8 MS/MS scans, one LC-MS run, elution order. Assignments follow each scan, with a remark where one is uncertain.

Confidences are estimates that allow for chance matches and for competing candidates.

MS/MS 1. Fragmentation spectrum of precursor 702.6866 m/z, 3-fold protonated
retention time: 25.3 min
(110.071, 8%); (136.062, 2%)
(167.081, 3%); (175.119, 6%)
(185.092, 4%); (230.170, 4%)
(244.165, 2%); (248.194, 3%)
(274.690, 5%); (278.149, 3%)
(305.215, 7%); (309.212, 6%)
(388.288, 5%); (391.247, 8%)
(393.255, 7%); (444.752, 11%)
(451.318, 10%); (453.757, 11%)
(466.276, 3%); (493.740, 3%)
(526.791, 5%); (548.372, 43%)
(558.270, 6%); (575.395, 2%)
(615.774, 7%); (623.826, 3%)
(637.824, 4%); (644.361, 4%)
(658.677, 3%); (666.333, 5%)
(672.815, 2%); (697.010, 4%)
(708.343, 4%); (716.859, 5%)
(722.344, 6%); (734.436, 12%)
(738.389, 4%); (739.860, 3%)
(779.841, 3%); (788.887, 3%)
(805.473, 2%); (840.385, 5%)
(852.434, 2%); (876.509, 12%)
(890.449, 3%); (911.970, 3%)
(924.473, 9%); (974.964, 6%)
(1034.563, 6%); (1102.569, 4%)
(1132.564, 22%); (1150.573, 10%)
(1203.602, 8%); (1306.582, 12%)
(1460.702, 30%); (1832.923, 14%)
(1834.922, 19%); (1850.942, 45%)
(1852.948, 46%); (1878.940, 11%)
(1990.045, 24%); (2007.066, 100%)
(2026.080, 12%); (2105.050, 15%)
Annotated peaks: 548.372 y2, 1460.702 b11-H3PO4, 1132.564 b7-H3PO4, 734.436 y4, 876.509 y6, 444.752 b5-H3PO4 2+, 451.318 y1, 1203.602 b8-H3PO4, 615.774 b7 2+, 305.215 whole tag, 309.212 b2 2+, 274.690 y2 2+, 666.333 b10-H3PO4 2+, 637.824 b9-H3PO4 2+, 1102.569 y8-H2O, 697.010 precursor-NH3 3+, 493.740 b5 2+, 779.841 b11 2+, 805.473 y5
Possible sequences:
1) [+304.2071]-RRSS[+79.9663]DEDAAGEPK[+304.2071] (0.50)
2) [+304.2071]-RRS[+79.9663]SDEDAAGEPK[+304.2071] (0.45)
Protein match: DNA-directed RNA polymerase III subunit RPC3 (Polr3c, Q5XIL3) | Neutral mass: 2105.038 Da

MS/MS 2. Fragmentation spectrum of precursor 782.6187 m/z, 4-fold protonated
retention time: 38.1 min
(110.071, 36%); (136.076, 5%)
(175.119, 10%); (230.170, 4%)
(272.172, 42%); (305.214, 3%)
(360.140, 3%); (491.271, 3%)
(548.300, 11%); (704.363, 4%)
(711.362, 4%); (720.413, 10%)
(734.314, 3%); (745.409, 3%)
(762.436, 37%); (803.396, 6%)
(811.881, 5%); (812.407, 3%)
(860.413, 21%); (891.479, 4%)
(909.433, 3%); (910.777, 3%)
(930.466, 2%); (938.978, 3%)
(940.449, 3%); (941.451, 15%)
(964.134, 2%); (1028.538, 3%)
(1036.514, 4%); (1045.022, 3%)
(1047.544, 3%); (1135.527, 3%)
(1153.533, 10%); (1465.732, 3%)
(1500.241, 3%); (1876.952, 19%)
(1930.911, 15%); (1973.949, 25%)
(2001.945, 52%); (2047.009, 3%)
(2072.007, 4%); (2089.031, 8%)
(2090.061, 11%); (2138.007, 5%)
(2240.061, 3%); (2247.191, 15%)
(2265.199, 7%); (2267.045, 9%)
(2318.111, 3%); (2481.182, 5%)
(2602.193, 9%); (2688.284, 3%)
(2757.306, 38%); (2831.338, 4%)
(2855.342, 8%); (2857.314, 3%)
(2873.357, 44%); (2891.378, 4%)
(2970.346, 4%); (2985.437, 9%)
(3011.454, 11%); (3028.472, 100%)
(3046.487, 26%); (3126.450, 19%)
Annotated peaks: 2001.945 b17, 272.172 y2, 762.436 y7-H3PO4, 110.071 Imm-H, 1973.949 a17, 860.413 y7, 1876.952 y18-H3PO4, 941.451 b6, 1930.911 b16, 548.300 b3, 1153.533 b8, 175.119 y1, 2855.342 b25-H3PO4, 2089.031 y20-H3PO4, 811.881 b12 2+, 136.076 Imm-Y, 704.363 y14-H3PO4 2+, 891.479 y8-H3PO4, 711.362 b4, 812.407 b5, 938.978 y18-H3PO4 2+, 1028.538 y9-H3PO4, 1135.527 b8-H2O, 1045.022 y20-H3PO4 2+, 305.214 whole tag
Possible sequences:
1) [+304.2071]-GADYTEPDSPREPPGGAHEPAPRS[+79.9663]PR (0.90)
Mods: a TMTpro tag on the N-terminus and phosphorylation on S24 | Theoretical neutral mass: 3126.4481 Da | Error: -0.8 ppm | Matched intensity: 46% | Protein match: Voltage-dependent P/Q-type calcium channel subunit alpha (Cacna1a, A0A0G2JXK1) | Neutral mass: 3126.446 Da | Order taken from the database: G1-D3, P7-D8, S9-E12, P13-G16, H18-E19, P20-S24

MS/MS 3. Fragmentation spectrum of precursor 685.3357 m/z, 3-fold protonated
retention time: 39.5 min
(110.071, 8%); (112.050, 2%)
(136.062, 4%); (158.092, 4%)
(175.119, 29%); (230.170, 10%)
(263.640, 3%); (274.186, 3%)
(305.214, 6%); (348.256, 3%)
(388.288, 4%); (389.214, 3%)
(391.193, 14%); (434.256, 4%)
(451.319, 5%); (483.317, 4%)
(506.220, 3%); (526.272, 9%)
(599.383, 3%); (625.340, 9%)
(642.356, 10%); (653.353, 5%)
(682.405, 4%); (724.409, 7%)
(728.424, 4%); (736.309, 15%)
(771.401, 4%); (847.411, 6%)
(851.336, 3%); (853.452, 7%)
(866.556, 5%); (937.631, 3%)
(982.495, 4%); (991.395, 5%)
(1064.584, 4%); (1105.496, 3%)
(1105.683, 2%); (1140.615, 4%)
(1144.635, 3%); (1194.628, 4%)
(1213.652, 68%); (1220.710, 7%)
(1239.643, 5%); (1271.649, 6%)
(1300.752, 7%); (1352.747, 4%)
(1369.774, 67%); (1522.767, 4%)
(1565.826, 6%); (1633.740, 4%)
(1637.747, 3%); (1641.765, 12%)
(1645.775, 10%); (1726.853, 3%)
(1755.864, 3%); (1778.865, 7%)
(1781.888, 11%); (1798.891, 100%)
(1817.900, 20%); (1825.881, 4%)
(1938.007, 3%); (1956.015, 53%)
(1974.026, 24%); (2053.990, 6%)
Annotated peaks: 175.119 y1, 736.309 y6, 391.193 y3, 1781.888 b11-H3PO4, 1220.710 b6-H3PO4, 305.214 whole tag, 2053.990 precursor, 1565.826 b9-H3PO4, 991.395 y9-H3PO4, 866.556 b2, 434.256 b1, 1522.767 y11-H3PO4, 483.317 b3 2+, 158.092 y1-NH3, 851.336 y7, 937.631 a3, 506.220 y4, 1105.683 b5-H3PO4
Possible sequences:
1) [+304.2071]-EK[+304.2071]VAS[+79.9663]DTEDTDR (0.99)
Mods: a TMTpro tag on the N-terminus, a TMTpro tag on K2 and phosphorylation on S5 | Theoretical neutral mass: 2052.9862 Da | Error: -0.4 ppm | Matched intensity: 19% | Protein match: Arginine-glutamic acid dipeptide repeats protein (Rere, Q62901) | Neutral mass: 2052.985 Da | Order taken from the database: A4-S5, T7-E8, T10-D11

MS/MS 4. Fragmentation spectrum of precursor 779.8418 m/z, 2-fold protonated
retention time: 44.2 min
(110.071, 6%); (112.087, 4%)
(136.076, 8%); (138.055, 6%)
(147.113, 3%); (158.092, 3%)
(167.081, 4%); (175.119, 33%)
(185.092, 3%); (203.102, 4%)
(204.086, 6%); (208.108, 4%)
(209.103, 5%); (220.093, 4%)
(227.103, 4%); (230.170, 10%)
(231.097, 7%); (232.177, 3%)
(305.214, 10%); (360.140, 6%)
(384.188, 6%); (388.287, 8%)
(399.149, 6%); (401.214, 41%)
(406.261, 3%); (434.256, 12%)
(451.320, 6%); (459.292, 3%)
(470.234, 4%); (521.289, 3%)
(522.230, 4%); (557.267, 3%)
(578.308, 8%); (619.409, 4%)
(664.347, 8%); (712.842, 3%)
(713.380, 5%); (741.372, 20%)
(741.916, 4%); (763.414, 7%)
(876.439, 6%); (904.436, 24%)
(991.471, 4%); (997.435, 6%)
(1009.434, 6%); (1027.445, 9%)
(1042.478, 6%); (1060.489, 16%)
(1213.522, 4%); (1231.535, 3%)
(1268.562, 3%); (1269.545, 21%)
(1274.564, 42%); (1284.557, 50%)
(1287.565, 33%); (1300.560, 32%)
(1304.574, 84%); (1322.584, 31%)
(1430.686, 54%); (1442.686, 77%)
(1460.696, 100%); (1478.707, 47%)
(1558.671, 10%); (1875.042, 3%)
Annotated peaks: 401.214 y3, 175.119 y1, 904.436 b5, 741.372 b4, 1060.489 b7-H3PO4, 434.256 b1, 1558.671 precursor, 305.214 whole tag, 1027.445 y9-H3PO4, 578.308 b3, 136.076 Imm-Y, 876.439 a5, 384.188 y3-NH3, 713.380 a4, 991.471 b6, 112.087 Imm-R-NH3, 470.234 y4-H3PO4, 521.289 b2, 557.267 y5-H3PO4, 158.092 y1-NH3, 406.261 a1
Possible sequences:
1) [+304.2071]-ESGYYSS[+79.9663]PER (0.99)
Mods: a TMTpro tag on the N-terminus and phosphorylation on S7 | Theoretical neutral mass: 1557.6673 Da | Error: +1.1 ppm | Matched intensity: 24% | Protein match: non-specific serine/threonine protein kinase (Nuak1, D3ZQN8) | Neutral mass: 1557.669 Da | Order taken from the database: P8-E9

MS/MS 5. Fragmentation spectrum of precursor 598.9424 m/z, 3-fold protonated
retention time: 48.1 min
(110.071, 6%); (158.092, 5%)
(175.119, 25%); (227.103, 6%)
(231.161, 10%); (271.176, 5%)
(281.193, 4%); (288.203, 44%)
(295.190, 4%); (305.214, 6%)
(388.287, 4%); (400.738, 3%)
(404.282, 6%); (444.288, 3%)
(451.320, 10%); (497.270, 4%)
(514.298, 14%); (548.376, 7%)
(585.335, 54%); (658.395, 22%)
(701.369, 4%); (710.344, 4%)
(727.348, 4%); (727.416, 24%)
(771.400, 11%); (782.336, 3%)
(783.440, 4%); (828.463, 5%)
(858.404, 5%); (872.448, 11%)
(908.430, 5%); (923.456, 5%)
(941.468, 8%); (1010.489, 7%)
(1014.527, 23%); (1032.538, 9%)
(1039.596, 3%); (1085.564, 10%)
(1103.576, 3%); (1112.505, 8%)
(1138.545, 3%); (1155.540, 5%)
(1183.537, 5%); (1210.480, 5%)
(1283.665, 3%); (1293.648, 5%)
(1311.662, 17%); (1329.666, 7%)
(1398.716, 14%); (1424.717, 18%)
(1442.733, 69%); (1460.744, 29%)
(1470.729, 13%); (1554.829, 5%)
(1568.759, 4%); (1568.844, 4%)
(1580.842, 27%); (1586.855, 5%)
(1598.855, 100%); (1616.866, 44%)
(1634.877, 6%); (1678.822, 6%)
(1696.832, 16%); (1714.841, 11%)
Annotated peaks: 585.335 y5, 288.203 y2, 175.119 y1, 658.395 b3-H3PO4, 514.298 y4, 771.400 y7, 872.448 y8, 231.161 b1 2+, 941.468 y9-H3PO4, 1112.505 b7-H3PO4, 305.214 whole tag, 158.092 y1-NH3, 271.176 y2-NH3, 1183.537 b8-H3PO4, 1210.480 b7, 295.190 b2 2+, 497.270 y4-NH3
Possible sequences:
1) [+304.2071]-RQS[+79.9663]S[+79.9663]TADAPELR (0.95)
2) [+304.2071]-RQS[+79.9663]ST[+79.9663]ADAPELR (0.05)
Mods: a TMTpro tag on the N-terminus, phosphorylation on S3 and phosphorylation on S4 | Theoretical neutral mass: 1793.8035 Da | Error: +1.0 ppm | Matched intensity: 29% | Protein match: Phosphorylase b kinase regulatory subunit (Phkb, Q5RKH5) | Neutral mass: 1793.805 Da | Order taken from the database: A6-D7, P9-E10

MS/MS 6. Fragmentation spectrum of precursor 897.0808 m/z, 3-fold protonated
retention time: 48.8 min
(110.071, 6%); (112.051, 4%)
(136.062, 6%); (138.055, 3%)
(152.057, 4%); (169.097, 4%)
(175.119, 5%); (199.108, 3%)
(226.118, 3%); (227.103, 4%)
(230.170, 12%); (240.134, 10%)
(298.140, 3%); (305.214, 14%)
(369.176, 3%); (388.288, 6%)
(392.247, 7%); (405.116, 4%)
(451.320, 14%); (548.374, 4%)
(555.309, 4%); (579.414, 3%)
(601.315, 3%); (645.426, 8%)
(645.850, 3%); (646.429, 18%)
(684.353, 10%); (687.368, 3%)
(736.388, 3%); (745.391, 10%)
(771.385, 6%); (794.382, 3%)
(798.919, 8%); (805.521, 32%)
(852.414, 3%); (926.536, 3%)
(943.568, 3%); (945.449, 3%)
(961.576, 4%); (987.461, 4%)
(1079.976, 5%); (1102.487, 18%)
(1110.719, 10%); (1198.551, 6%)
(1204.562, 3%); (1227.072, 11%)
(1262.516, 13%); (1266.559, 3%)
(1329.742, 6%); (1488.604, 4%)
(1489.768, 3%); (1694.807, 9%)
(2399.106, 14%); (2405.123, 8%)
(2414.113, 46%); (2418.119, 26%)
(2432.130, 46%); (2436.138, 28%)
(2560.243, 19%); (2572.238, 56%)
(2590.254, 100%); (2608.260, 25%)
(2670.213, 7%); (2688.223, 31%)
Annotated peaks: 805.521 y4, 1102.487 b7, 305.214 whole tag, 451.320 y1, 1262.516 b8, 684.353 b3, 745.391 y11-H3PO4 2+, 392.247 b1, 771.385 b4, 1329.742 y10-H3PO4, 961.576 y6-H3PO4, 987.461 b6, 1488.604 b10, 555.309 b2, 794.382 y11 2+, 1489.768 y11-H3PO4, 601.315 y8 2+
Possible sequences:
1) [+304.2071]-SYESSEDC[+57.0215]PEAASS[+79.9663]PTRK[+304.2071] (0.85)
2) [+304.2071]-SYESSEDC[+57.0215]PEAAS[+79.9663]SPTRK[+304.2071] (0.15)
Mods: a TMTpro tag on the N-terminus, carbamidomethylation on C8, phosphorylation on S14 and a TMTpro tag on K18 | Theoretical neutral mass: 2688.2235 Da | Error: -1.1 ppm | Matched intensity: 21% | Protein match: RNA demethylase ALKBH5 (Alkbh5, D3ZKD3) | Neutral mass: 2688.221 Da | Order taken from the database: S5-E6, P9-E10, A11-S14, P15-R17

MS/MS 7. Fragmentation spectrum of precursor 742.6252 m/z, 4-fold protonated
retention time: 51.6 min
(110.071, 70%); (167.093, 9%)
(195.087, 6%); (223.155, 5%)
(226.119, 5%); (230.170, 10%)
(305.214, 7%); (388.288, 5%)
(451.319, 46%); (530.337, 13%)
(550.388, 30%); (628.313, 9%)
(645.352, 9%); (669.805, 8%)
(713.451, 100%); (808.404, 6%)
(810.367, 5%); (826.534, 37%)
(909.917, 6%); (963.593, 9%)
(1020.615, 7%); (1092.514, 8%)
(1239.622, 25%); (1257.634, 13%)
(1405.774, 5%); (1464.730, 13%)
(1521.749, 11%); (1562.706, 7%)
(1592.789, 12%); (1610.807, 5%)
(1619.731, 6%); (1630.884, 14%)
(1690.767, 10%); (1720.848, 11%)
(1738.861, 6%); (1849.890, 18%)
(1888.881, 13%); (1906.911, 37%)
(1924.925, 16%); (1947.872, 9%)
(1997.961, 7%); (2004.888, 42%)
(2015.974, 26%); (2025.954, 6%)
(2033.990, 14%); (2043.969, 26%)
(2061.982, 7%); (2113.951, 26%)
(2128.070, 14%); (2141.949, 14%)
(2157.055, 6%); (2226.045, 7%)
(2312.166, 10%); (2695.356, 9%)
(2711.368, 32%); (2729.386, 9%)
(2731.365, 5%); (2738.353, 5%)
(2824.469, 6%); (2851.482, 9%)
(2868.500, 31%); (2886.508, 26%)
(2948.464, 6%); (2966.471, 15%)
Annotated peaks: 713.451 y3, 110.071 Imm-H, 451.319 y1, 2004.888 b15, 1906.911 b15-H3PO4, 826.534 y4, 550.388 y2, 2043.969 b16-H3PO4, 2113.951 a16, 1849.890 b14-H3PO4, 2141.949 b16, 1464.730 b10-H3PO4, 1592.789 b12-H3PO4, 1720.848 b13-H3PO4, 1521.749 b11-H3PO4, 1690.767 b12, 963.593 y5, 1947.872 b14, 167.093 internal-GH-CO, 1562.706 b10, 305.214 whole tag, 1020.615 y6, 195.087 internal-GH, 2157.055 b17-H3PO4, 1619.731 b11, 909.917 b13 2+, 1405.774 y10, 810.367 b11 2+
Possible sequences:
1) [+304.2071]-QS[+79.9663]PTHEMNPRGAQEGHIYVK[+304.2071] (0.90)
2) [+304.2071]-QSPT[+79.9663]HEMNPRGAQEGHIYVK[+304.2071] (0.05)
Mods: a TMTpro tag on the N-terminus, phosphorylation on S2 and a TMTpro tag on K20 | Theoretical neutral mass: 2966.4719 Da | Error: -0.1 ppm | Matched intensity: 59% | Neutral mass: 2966.472 Da | Order taken from the database: Q1-R10

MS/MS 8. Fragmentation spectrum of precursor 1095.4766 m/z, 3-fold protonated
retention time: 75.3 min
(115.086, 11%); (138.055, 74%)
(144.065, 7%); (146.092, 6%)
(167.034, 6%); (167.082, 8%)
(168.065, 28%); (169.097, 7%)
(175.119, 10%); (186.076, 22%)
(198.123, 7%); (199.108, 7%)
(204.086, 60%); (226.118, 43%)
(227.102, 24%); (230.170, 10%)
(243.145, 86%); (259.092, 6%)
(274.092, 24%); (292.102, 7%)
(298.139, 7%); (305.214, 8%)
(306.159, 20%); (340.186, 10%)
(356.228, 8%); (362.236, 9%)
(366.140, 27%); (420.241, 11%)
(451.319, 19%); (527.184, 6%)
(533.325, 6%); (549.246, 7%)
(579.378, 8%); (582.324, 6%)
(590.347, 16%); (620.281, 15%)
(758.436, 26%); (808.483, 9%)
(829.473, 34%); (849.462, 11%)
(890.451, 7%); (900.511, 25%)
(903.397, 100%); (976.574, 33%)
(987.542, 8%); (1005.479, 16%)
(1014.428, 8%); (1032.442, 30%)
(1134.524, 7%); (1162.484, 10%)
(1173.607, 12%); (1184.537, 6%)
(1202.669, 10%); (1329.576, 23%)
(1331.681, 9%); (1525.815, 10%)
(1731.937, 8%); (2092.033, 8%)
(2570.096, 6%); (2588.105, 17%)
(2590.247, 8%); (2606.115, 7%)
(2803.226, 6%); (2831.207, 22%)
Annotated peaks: 903.397 y8, 226.118 internal-GPA, 829.473 b6, 1032.442 y9, 758.436 b5, 900.511 b7, 1329.576 y12, 306.159 y2, 590.347 b3, 620.281 y5, 1173.607 b10, 420.241 b1, 175.119 y1, 1331.681 b12, 987.542 b8, 1014.428 y9-H2O, 305.214 whole tag, 549.246 y4, 298.139 internal-PAE, 533.325 b2
Possible sequences:
1) [+304.2071]-DLGPAAASGESAGGGGGGS[+79.9663]DPAEEPGEAQDMR (0.75)
2) [+304.2071]-DLGPAAASGES[+79.9663]AGGGGGGSDPAEEPGEAQDMR (0.15)
Protein match: Rho guanine nucleotide exchange factor 17 (Arhgef17, A0A8I5ZRV8) | Neutral mass: 3283.408 Da

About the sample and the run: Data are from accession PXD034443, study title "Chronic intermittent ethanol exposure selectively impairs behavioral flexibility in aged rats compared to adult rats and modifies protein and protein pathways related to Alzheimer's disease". Species sampled: Rattus norvegicus. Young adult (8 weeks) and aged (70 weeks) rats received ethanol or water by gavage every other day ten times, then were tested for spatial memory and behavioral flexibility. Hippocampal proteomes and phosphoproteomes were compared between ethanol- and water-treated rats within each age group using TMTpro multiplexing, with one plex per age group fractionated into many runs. The sample: material: hippocampus; time: young adult (8 weeks old at start); extract: phosphopeptide enrichment; tmt mix: ethanol gavage and water gavage rats; fraction: 3. Digestion of the proteins employed trypsin. Instrument = Q Exactive HF.